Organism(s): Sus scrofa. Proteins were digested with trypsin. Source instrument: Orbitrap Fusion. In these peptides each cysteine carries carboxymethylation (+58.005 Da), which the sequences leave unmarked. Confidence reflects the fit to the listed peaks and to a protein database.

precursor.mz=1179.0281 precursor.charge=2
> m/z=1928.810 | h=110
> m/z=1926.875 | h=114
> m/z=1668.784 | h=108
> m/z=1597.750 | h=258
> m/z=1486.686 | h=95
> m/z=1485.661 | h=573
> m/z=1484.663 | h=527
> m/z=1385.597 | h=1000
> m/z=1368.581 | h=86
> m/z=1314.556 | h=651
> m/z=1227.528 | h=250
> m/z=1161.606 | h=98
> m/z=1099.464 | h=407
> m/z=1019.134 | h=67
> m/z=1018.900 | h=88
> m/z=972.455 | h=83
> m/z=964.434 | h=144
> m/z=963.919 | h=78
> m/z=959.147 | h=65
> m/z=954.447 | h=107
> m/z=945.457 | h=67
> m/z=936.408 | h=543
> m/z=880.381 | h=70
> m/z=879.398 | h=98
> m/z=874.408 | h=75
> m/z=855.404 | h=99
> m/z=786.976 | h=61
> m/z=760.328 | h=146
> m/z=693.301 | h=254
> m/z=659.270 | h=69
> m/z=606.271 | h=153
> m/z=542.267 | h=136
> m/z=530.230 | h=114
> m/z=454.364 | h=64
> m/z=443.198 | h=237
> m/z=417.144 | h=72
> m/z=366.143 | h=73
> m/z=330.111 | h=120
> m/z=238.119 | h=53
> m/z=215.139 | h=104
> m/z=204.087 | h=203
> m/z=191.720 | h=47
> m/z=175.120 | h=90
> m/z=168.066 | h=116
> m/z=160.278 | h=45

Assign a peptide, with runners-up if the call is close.
LTESPCALVASQYGWSGNMER (prob. 0.99)

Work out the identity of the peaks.
175.12 = y1 | 215.14 = b2 | 330.11 = int PCA | 417.14 = int SPCA | 443.20 = int PCAL | 542.27 = int PCALV | 606.27 = y5 | 693.30 = y6 | 760.33 = b7 | 855.40 = b8-H2O | 936.41 = y8 | 963.92 = y17^2+ | 1099.46 = y9 | 1227.53 = y10 | 1314.56 = y11 | 1368.58 = y12-NH3 | 1385.60 = y12 | 1484.66 = y13 | 1485.66 = y13 13C | 1597.75 = y14 | 1668.78 = y15 | 1926.88 = y17